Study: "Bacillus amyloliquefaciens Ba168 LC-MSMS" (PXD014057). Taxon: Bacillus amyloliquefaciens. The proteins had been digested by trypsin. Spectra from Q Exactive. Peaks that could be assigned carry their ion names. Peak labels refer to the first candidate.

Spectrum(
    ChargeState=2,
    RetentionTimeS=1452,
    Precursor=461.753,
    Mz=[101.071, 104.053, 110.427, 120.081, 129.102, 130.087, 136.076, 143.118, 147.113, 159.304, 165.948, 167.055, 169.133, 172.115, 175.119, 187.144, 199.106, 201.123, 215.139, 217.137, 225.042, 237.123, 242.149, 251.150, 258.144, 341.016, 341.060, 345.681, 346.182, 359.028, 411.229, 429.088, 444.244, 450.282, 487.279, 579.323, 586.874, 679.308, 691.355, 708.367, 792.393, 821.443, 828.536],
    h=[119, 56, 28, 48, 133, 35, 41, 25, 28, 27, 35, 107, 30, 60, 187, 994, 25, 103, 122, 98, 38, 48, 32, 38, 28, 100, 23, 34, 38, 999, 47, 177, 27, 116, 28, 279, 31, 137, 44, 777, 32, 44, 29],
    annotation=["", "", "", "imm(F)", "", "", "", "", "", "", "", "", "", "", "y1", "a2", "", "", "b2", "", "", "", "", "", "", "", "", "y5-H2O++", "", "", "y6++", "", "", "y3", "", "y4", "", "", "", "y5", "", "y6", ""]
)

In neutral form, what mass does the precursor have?
921.491 Da, which is the difference m/z − 1.00728 multiplied by 2.

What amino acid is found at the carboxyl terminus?
The residue is arginine (R).

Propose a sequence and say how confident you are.
1. TLEEFKR (very likely)

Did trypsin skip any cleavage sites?
Total missed: 1 (after K6).

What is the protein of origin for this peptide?
Uncharacterized N-acetyltransferase BKP66_01930 (BKP66_01930, A0AAP7TCE9), residues 13 to 19; it is shared, with other genes numbering 1.

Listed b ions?
b2.